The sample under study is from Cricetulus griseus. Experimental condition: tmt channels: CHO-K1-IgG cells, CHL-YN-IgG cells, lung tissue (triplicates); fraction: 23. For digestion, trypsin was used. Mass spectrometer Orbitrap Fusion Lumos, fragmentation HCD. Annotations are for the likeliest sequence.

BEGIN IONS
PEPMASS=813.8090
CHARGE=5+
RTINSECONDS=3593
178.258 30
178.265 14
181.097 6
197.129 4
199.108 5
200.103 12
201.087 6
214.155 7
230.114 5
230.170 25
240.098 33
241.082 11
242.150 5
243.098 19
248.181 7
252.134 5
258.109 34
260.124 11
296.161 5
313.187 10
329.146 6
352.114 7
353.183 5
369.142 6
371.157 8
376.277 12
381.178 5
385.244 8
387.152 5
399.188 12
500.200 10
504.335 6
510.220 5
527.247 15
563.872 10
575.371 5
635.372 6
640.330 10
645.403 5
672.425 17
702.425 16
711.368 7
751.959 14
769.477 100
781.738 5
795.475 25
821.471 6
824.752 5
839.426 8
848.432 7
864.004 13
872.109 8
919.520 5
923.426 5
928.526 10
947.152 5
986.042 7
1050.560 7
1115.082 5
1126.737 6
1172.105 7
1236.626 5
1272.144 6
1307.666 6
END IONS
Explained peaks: 376.277 = y1 +K(tmt), 504.335 = y2 +Q, 575.371 = y3 +A, 672.425 = y4 +P, 769.477 = y5 +P, 385.244 = y5++, 1126.737 = y6 +K(tmt), 563.872 = y6++, 645.403 = y7++ +Y, 702.425 = y8++ +N, 751.959 = y9++ +V, 795.475 = y10++ +S, 864.004 = y11++ +H, 928.526 = y12++ +E, 986.042 = y13++ +D, 1050.560 = y14++ +E, 1115.082 = y15++ +E, 1172.105 = y16++ +N, 781.738 = y16+++, 1236.626 = y17++ +E, 824.752 = y17+++, 1272.144 = y18++ +A, 848.432 = y18+++, 1307.666 = y19++ +A, 872.109 = y19+++, 243.098 = b2 +(ac)-AE, 371.157 = b3 +Q, 500.200 = b4 +E, 919.520 = y12-H2O++, 181.097 = int PT-H2O, 199.108 = int PT, 200.103 = int AQ, 201.087 = int AE, 214.155 = int QL-CO, 230.114 = int EQ-CO, 240.098 = int EQ-H2O, 242.150 = int QL, 258.109 = int EQ, 313.187 = int QLA, 329.146 = int AEQ, 369.142 = int EQE-H2O, 387.152 = int EQE, 399.188 = int EPTA, 527.247 = int PTAEQ, 635.372 = int NYK(tmt), 640.330 = int PTAEQL, 230.170 = tag ion
Suggested sequence: (ac)-AEQEPTAEQLAQIAAENEEDEHSVNYK(tmt)PPAQK(tmt)
ID confidence: 99%
Other candidates: -
Precursor error: +1.7 ppm
Matched intensity: 80%
Backbone bonds with an ion: 22 of 31
Protein match: Rho GDP-dissociation inhibitor 1 (Arhgdia, G3GXB0)
Protein's organism: Cricetulus griseus
Precursor neutral mass: 4064.009 Da